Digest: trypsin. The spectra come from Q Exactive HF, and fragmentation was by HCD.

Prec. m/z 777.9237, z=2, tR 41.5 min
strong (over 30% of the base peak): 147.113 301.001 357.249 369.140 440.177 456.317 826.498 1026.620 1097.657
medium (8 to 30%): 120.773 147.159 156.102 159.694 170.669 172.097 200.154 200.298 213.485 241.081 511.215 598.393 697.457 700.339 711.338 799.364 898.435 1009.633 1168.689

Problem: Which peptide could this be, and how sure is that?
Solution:
1. EEQAAK(lac)EVAAVPIK (0.90)

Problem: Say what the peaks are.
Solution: 147.113 y1 | 241.081 b2-H2O | 357.249 y3 | 369.140 b3-H2O | 440.177 b4-H2O | 456.317 y4 | 511.215 b5-H2O | 598.393 y6 | 697.457 y7 | 711.338 b6-H2O | 826.498 y8 | 1026.620 y9 | 1097.657 y10 | 1168.689 y11